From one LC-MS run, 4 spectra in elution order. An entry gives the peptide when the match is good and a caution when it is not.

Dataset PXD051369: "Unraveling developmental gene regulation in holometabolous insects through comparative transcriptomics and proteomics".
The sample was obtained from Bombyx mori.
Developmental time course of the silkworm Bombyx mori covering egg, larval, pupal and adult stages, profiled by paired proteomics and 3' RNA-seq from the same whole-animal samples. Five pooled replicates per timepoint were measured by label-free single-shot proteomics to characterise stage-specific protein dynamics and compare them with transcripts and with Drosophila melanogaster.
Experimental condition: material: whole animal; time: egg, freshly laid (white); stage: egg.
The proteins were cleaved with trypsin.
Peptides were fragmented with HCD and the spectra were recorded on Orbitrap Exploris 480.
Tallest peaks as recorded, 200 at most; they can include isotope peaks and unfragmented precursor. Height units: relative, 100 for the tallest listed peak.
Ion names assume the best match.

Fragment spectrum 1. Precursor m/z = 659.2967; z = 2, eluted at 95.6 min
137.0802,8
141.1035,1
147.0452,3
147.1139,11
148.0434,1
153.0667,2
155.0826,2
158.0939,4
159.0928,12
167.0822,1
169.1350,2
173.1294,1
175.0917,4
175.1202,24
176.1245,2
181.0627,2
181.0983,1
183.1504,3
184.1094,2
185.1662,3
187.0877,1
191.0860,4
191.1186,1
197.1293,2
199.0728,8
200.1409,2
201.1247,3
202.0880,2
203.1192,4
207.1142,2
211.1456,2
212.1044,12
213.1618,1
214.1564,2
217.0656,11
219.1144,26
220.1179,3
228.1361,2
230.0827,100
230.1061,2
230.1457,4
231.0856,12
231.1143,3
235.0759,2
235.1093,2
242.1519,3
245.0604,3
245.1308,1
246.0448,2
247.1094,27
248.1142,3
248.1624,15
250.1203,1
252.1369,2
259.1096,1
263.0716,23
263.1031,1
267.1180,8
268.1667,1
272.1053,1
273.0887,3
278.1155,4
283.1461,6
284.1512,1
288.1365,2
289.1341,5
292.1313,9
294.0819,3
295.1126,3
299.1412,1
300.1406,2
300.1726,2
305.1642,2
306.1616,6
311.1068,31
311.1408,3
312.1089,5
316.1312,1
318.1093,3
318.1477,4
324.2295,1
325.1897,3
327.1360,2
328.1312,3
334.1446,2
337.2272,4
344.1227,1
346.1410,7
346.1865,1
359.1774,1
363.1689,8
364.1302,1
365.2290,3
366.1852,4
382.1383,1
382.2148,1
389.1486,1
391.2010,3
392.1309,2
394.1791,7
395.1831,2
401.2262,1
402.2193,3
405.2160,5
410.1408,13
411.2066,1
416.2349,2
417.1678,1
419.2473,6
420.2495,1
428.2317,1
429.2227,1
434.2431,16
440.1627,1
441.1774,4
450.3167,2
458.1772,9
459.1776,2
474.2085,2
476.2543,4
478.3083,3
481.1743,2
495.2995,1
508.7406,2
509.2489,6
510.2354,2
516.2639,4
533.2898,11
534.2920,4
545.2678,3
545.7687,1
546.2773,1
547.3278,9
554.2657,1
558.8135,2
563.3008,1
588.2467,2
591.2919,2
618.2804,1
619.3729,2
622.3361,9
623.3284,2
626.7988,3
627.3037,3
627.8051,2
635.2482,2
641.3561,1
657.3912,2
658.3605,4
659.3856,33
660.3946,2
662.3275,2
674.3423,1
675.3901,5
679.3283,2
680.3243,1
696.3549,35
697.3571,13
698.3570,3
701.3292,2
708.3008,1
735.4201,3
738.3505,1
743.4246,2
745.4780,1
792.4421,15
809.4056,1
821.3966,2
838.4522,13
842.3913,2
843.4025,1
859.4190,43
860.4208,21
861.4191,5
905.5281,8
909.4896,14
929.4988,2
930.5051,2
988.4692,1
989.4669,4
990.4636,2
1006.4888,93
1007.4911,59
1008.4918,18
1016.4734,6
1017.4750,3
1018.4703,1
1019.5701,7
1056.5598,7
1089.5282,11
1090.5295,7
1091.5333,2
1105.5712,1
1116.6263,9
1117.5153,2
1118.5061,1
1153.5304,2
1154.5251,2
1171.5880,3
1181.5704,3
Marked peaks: y1 +R = 175.1202; y2 +M = 306.1616; y3 +L = 419.2473; y4 +N = 533.2898; y5 +Y = 696.3549; y6 +Y = 859.4190; y7 +F = 1006.4888; y8 +M(ox) = 1153.5304; b2 +YM(ox) = 311.1068; b3 +F = 458.1772; y1-NH3 = 158.0939; y2-NH3 = 289.1341; y3-NH3 = 402.2193; y4-NH3 = 516.2639; y5-NH3 = 679.3283; y6-NH3 = 842.3913; y7-NH3 = 989.4669; y8-CH4SO = 1089.5282; b2-CH4SO = 247.1094; b3-CH4SO = 394.1791; b3-H2O = 440.1627; p-CH4SO^2 = 626.7988; int(NLM) = 359.1774; int(YNL) = 391.2010; int(YYN) = 441.1774; int(FYY) = 474.2085; int(YYNL) = 554.2657; int(FYYN) = 588.2467; y1+i = 176.1245; b2-CH4SO+i = 248.1142; b2+i = 312.1089; b3-CH4SO+i = 395.1831; y3+i = 420.2495; b3+i = 459.1776; y4+i = 534.2920; p-CH4SO^2+i = 627.3037; p-CH4SO^2+2i = 627.8051; y5+i = 697.3571; y5+2i = 698.3570; y6+i = 860.4208; y6+2i = 861.4191; y7-NH3+i = 990.4636; y7+i = 1007.4911; y7+2i = 1008.4918; y8-CH4SO+i = 1090.5295; y8-CH4SO+2i = 1091.5333; y8+i = 1154.5251
Candidate peptides:
1) YM(ox)FYYNLMR with an M+1 precursor, probability 0.99

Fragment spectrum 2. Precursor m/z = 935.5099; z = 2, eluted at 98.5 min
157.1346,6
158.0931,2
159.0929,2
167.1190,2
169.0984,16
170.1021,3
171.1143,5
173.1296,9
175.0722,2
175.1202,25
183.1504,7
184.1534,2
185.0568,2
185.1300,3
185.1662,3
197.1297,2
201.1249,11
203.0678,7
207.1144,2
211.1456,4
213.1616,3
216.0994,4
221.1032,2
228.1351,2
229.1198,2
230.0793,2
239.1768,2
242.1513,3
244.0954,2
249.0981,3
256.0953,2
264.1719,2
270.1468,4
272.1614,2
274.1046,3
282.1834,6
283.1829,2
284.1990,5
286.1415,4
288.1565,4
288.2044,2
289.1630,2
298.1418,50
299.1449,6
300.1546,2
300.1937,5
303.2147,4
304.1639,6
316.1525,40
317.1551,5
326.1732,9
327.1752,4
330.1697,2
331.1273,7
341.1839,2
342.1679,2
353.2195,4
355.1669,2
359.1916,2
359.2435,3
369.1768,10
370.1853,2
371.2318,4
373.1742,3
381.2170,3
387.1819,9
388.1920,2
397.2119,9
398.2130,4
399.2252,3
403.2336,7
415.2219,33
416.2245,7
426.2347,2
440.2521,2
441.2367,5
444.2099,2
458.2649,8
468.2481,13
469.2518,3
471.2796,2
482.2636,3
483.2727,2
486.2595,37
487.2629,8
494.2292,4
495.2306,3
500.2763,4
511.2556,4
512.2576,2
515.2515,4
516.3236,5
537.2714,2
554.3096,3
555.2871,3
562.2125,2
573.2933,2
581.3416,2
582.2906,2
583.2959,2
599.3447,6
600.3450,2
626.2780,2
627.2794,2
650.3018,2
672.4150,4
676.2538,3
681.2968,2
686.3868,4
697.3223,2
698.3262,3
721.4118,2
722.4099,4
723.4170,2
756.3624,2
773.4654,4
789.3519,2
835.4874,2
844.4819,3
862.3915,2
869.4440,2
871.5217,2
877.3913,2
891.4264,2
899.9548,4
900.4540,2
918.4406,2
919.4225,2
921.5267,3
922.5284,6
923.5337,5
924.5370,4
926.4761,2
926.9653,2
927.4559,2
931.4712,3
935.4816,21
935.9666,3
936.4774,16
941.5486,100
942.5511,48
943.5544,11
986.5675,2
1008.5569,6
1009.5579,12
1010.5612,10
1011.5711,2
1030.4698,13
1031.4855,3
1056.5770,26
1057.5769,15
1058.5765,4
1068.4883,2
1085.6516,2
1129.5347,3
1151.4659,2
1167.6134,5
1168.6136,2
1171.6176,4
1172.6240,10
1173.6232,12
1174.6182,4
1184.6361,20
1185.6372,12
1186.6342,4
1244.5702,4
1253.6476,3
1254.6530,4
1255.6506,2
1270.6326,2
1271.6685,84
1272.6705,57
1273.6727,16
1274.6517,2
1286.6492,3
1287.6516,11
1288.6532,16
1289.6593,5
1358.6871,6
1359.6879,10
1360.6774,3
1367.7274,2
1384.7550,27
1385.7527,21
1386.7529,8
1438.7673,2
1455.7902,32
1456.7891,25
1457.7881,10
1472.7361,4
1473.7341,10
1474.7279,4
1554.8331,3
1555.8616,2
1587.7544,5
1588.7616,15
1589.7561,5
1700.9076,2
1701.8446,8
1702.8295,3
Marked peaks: y1 +R = 175.1202; y2 +E = 304.1639; y3 +V = 403.2336; y5 +K(fo)I = 672.4150; y8 +PAT = 941.5486; y8^2 = 471.2796; y9 +D = 1056.5770; y10 +Q = 1184.6361; y11 +S = 1271.6685; y12 +I = 1384.7550; y13 +A = 1455.7902; b2 +DS = 203.0678; b3 +L = 316.1525; b4 +V = 415.2219; b5 +A = 486.2595; b6 +I = 599.3447; y1-NH3 = 158.0931; y10-NH3 = 1167.6134; y11-H2O = 1253.6476; y11-NH3 = 1254.6530; y12-NH3 = 1367.7274; y13-NH3 = 1438.7673; b2-H2O = 185.0568; b3-H2O = 298.1418; b4-H2O = 397.2119; b5-H2O = 468.2481; a2 = 175.0722; a3 = 288.1565; a5 = 458.2649; int(AI-CO) = 157.1346; int(PA) = 169.0984; int(VA) = 171.1143; int(SL-CO) = 173.1296; int(AI) = 185.1300; int(LV-CO) = 185.1662; int(SL) = 201.1249; int(LV) = 213.1616; int(SQ) = 216.0994; int(VE) = 229.1198; int(QD) = 244.0954; int(PAT) = 270.1468; int(AIS) = 272.1614; int(SLV-H2O) = 282.1834; int(LVA) = 284.1990; int(SLV) = 300.1937; int(SQD) = 331.1273; int(TK(fo)I-H2O) = 353.2195; int(TK(fo)I) = 371.2318; int(PATK(fo)) = 426.2347; int(ISQD) = 444.2099; int(PA)+i = 170.1021; a3+i = 289.1630; b3-H2O+i = 299.1449; b3+i = 317.1551; b4-H2O+i = 398.2130; b4+i = 416.2245; b5-H2O+i = 469.2518; b5+i = 487.2629; b6+i = 600.3450; y8+i = 942.5511; y8+2i = 943.5544; y9+i = 1057.5769; y9+2i = 1058.5765; y10-NH3+i = 1168.6136; y10+i = 1185.6372; y10+2i = 1186.6342; y11-NH3+i = 1255.6506; y11+i = 1272.6705; y11+2i = 1273.6727; y12+i = 1385.7527; y12+2i = 1386.7529; y13+i = 1456.7891; y13+2i = 1457.7881
Candidate peptides:
1) DSLVAISQDPATK(fo)IVER, probability 0.90

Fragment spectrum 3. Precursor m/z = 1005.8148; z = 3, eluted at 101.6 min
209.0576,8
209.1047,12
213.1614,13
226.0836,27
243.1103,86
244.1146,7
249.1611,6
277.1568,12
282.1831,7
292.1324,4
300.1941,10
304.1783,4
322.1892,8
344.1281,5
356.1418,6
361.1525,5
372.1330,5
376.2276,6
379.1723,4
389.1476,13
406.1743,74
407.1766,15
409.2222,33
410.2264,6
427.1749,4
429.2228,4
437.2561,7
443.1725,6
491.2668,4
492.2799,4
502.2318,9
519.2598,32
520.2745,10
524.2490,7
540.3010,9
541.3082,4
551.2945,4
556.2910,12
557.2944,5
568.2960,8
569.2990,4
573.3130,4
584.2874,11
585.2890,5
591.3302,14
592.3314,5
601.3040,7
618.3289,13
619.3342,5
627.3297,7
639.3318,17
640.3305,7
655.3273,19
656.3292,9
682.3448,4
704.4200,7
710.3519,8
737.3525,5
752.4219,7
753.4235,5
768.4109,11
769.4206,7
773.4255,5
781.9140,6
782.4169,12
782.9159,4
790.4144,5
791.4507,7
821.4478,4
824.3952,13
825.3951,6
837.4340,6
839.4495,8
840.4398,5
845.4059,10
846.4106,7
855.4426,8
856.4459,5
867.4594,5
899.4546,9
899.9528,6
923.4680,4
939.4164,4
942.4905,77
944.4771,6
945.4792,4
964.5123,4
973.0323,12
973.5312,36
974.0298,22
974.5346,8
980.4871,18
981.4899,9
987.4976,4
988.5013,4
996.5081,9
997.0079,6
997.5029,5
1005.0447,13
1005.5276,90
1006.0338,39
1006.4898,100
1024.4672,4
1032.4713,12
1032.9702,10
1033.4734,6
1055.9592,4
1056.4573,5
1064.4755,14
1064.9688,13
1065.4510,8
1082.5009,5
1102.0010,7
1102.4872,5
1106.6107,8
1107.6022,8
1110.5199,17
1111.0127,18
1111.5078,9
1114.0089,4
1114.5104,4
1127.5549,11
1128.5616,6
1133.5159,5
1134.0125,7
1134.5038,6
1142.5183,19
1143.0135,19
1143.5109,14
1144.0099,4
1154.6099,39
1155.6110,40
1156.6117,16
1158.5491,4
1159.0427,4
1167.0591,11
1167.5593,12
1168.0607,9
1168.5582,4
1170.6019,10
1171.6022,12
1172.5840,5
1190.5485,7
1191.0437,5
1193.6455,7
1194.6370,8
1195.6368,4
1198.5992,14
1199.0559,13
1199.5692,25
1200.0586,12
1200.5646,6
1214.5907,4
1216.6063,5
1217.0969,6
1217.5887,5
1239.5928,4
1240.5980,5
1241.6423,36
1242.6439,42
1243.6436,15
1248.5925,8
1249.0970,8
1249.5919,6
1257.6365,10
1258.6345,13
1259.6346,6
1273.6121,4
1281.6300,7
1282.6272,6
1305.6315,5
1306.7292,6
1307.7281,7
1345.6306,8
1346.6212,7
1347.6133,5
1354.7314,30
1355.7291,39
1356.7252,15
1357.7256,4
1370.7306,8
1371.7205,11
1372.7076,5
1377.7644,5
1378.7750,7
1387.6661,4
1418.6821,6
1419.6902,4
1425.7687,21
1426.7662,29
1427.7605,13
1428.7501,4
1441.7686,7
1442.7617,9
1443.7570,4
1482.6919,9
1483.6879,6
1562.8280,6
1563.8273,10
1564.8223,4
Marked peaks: y2 +FR = 322.1892; y3 +S = 409.2222; y4 +D = 524.2490; y6 +SV = 710.3519; y7 +N = 824.3952; y8 +V = 923.4680; y9 +G = 980.4871; y10 +F = 1127.5549; y11 +A = 1198.5992; y12 +M(ox) = 1345.6306; y13^2 +Q = 737.3525; y23^2 = 1199.5692; b2 +NQ = 243.1103; b3 +Y = 406.1743; b4 +L = 519.2598; b5 +V = 618.3289; y2-H2O = 304.1783; y10-NH3 = 1110.5199; y12-CH4SO = 1281.6300; y23-CH4SO^2 = 1167.5593; y24-NH3^2 = 1240.5980; b2-NH3 = 226.0836; b3-NH3 = 389.1476; b4-NH3 = 502.2318; b5-NH3 = 601.3040; a4 = 491.2668; int(YLV) = 376.2276; b2+i = 244.1146; b3+i = 407.1766; y3+i = 410.2264; b5+i = 619.3342; y7+i = 825.3951; y9+i = 981.4899; y10+i = 1128.5616; y23-CH4SO^2+i = 1168.0607; y23-CH4SO^2+2i = 1168.5582; y12-CH4SO+i = 1282.6272
Candidate peptides:
1) NQYLVLGVGTNPNGDQM(ox)AFGVNSVDSFR, probability 0.75

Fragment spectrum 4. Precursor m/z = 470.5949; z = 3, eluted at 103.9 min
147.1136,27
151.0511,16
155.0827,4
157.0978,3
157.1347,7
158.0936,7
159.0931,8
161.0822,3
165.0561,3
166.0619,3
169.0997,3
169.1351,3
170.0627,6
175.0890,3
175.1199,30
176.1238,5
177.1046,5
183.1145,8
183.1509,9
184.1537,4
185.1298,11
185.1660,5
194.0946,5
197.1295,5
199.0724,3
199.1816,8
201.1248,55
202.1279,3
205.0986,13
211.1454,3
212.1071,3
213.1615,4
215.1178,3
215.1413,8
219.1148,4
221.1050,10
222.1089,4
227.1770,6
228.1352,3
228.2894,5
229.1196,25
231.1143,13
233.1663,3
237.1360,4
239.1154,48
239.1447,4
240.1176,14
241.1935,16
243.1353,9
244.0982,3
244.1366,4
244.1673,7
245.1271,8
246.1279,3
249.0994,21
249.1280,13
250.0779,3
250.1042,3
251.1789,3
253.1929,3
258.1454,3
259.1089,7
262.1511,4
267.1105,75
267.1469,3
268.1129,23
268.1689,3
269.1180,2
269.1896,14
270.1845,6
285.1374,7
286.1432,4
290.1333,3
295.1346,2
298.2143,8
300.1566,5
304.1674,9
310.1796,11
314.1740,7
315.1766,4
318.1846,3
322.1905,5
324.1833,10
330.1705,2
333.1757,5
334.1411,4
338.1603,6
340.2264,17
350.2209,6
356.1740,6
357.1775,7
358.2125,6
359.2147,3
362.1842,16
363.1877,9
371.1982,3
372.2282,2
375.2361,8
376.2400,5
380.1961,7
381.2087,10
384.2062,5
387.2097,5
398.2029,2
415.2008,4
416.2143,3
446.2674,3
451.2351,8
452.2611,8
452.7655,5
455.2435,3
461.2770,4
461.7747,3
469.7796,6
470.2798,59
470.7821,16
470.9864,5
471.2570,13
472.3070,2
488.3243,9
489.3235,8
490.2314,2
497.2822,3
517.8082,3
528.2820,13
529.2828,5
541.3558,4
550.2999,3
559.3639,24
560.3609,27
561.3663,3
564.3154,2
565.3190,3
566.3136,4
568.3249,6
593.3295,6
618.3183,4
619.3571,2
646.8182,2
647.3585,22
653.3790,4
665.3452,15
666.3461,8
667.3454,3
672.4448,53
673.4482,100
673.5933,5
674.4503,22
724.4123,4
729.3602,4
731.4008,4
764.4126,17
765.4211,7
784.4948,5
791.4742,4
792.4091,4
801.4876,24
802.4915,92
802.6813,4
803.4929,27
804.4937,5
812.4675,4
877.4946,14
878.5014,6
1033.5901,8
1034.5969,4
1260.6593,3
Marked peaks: y1 +K = 147.1136; y2 +Y = 310.1796; y4 +FA = 528.2820; y5 +H = 665.3452; y5^2 = 333.1757; y6 +V = 764.4126; y7 +L = 877.4946; y9 +GV = 1033.5901; b2 +VE = 229.1196; b10^2 = 550.2999; b4-H2O = 415.2008; a2 = 201.1248; a2+i = 202.1279; y4+i = 529.2828; y5+i = 666.3461; y5+2i = 667.3454; y6+i = 765.4211; y7+i = 878.5014; y9+i = 1034.5969
Candidate peptides:
1) VEFGVLVHFAYK with an M+1 precursor, probability 0.98